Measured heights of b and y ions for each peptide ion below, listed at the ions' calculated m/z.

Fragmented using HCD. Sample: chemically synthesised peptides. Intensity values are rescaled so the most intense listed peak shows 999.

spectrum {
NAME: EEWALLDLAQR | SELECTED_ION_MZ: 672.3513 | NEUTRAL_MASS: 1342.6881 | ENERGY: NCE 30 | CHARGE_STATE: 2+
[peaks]
715.410 : 999 y6;
602.326 : 774 y5;
828.494 : 656 y7;
899.531 : 502 y8;
487.299 : 296 y4;
175.119 : 296 y1;
259.092 : 274 b2;
374.215 : 213 y3;
516.209 : 211 b4;
445.172 : 199 b3;
1085.610 : 197 y9;
303.178 : 100 y2;
543.309 : 93 y9^2+;
358.208 : 50 y6^2+
}

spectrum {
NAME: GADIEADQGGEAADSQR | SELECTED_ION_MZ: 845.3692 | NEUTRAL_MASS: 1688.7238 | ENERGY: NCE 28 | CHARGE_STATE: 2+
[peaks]
890.396 : 999 y9;
1133.482 : 591 y11;
1018.455 : 560 y10;
1204.519 : 516 y12;
244.093 : 515 b3;
833.375 : 386 y8;
1333.562 : 384 y13;
486.219 : 342 b5;
576.274 : 337 y5;
647.311 : 299 y6;
390.210 : 288 y3;
357.177 : 268 b4;
505.237 : 265 y4;
557.257 : 218 b6;
672.284 : 212 b7;
800.342 : 203 b8;
175.119 : 185 y1;
723.826 : 104 y14^2+;
303.178 : 93 y2;
129.066 : 63 b2
}

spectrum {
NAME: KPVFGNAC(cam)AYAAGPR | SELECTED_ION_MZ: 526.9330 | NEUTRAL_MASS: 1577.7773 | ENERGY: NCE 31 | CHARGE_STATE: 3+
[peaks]
471.267 : 999 y5;
634.331 : 923 y6;
400.230 : 838 y4;
705.368 : 670 y7;
945.461 : 446 b9;
329.193 : 347 y3;
714.393 : 340 b7;
643.356 : 247 b6;
874.424 : 168 b8;
865.398 : 154 y8;
357.700 : 94 b7^2+;
325.223 : 71 b3;
175.119 : 57 y1;
317.669 : 50 y6^2+;
473.234 : 48 b9^2+;
272.172 : 45 y2;
226.155 : 40 b2;
1108.524 : 38 b10;
437.716 : 24 b8^2+;
529.313 : 23 b5;
554.766 : 17 b10^2+;
322.182 : 15 b6^2+
}

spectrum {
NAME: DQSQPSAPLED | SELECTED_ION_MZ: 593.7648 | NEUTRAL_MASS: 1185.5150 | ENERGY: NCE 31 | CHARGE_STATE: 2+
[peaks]
473.224 : 999 y4;
244.093 : 810 b2;
714.305 : 440 b7;
728.346 : 420 y7;
263.087 : 241 y2;
134.045 : 212 y1;
544.261 : 173 y5;
459.183 : 173 b4;
331.125 : 171 b3;
376.171 : 89 y3;
924.442 : 86 b9;
811.358 : 81 b8
}

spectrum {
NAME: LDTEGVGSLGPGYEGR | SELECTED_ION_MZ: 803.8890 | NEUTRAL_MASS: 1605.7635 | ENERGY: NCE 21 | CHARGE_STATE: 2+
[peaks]
992.480 : 999 y10;
735.342 : 969 y7;
615.298 : 410 b6;
678.321 : 390 y6;
848.426 : 257 y8;
1148.569 : 254 y12;
935.458 : 248 y9;
872.436 : 236 b9;
689.833 : 207 y14^2+;
759.352 : 160 b8;
929.457 : 141 b10;
361.183 : 128 y3;
459.209 : 109 b4;
232.140 : 107 y2;
672.320 : 97 b7;
1091.548 : 93 y11;
516.230 : 80 b5;
639.310 : 72 y13^2+;
747.347 : 59 y15^2+;
330.166 : 59 b3;
1246.595 : 54 b13;
229.118 : 52 b2;
524.246 : 52 y4;
574.788 : 50 y12^2+;
1277.612 : 48 y13;
1375.638 : 47 b14;
1378.660 : 29 y14;
175.119 : 27 y1
}

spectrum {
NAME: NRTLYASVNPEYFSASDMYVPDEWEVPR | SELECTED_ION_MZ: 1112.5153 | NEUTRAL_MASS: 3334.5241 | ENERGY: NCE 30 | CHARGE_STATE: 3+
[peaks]
1027.484 : 999 y8;
1019.527 : 453 b9;
1126.553 : 248 y9;
272.172 : 222 y2;
815.405 : 195 y6;
1289.616 : 179 y10;
905.484 : 175 b8;
1245.622 : 174 b11;
686.362 : 122 y5;
371.240 : 110 y3;
719.383 : 93 b6;
1408.686 : 88 b12;
806.416 : 70 b7;
648.346 : 68 b5;
1622.716 : 66 y13;
1420.657 : 65 y11;
514.246 : 60 y8^2+;
930.432 : 55 y7;
623.315 : 52 b11^2+;
704.846 : 51 b12^2+;
1555.754 : 49 b13;
175.119 : 47 y1;
1535.683 : 46 y12;
485.283 : 37 b4;
500.283 : 36 y4;
1780.785 : 26 y15;
778.381 : 25 b13^2+;
1693.753 : 20 y14;
271.151 : 19 b2;
510.267 : 19 b9^2+;
558.793 : 15 b10^2+;
1642.786 : 14 b14;
857.415 : 11 b15^2+
}